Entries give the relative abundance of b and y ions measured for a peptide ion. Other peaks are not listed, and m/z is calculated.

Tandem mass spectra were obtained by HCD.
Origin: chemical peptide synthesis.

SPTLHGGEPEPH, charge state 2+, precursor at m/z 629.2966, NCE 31
  (156.077 23) [y1]
  (185.092 9) [b2]
  (253.130 100) [y2]
  (399.224 9) [b4]
  (430.188 13) [y8 2+]
  (479.225 24) [y4]
  (486.730 9) [y9 2+]
  (536.283 14) [b5]
  (537.254 8) [y10 2+]
  (585.781 7) [y11 2+]
  (722.310 34) [y7]
  (779.368 34) [b8]
  (859.369 38) [y8]
  (1005.464 59) [b10]
  (1073.501 9) [y10]

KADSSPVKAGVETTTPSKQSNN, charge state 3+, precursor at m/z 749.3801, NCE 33
  (133.061 27) [y1]
  (200.139 15) [b2]
  (247.104 11) [y2]
  (315.166 19) [b3]
  (334.136 6) [y3]
  (387.691 25) [y7 2+]
  (402.198 6) [b4]
  (438.215 3) [y8 2+]
  (442.745 8) [b9 2+]
  (462.194 12) [y4]
  (489.230 28) [b5]
  (520.790 8) [b11 2+]
  (585.312 11) [b12 2+]
  (590.289 13) [y5]
  (635.836 12) [b13 2+]
  (685.352 47) [b7]
  (686.359 21) [b14 2+]
  (736.883 16) [b15 2+]
  (774.374 100) [y7]
  (781.394 5) [y15 2+]
  (813.446 16) [b8]
  (828.926 5) [b17 2+]
  (875.422 20) [y8]
  (879.455 8) [y17 2+]
  (884.484 10) [b9]
  (892.973 6) [b18 2+]
  (941.505 4) [b10]
  (957.002 4) [b19 2+]
  (966.487 6) [y19 2+]
  (976.469 13) [y9]
  (1000.518 4) [b20 2+]
  (1024.000 6) [y20 2+]
  (1040.573 6) [b11]
  (1057.540 5) [b21 2+]
  (1059.519 6) [y21 2+]
  (1077.517 12) [y10]
  (1169.616 4) [b12]
  (1206.560 8) [y11]

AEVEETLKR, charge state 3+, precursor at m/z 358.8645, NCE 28
  (175.119 24) [y1]
  (201.087 40) [b2]
  (208.653 2) [y3 2+]
  (259.176 6) [y4 2+]
  (303.214 19) [y2]
  (323.698 10) [y5 2+]
  (388.219 30) [y6 2+]
  (416.298 17) [y3]
  (437.753 49) [y7 2+]
  (502.275 8) [y8 2+]
  (517.346 54) [y4]
  (646.388 100) [y5]
  (775.431 93) [y6]

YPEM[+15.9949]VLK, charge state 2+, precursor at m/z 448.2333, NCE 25
  (147.113 7) [y1]
  (260.197 2) [y2]
  (261.123 4) [b2]
  (366.702 100) [y6 2+]
  (506.301 3) [y4]
  (537.201 1) [b4]
  (635.343 18) [y5]
  (636.270 3) [b5]
  (732.396 57) [y6]
  (749.354 3) [b6]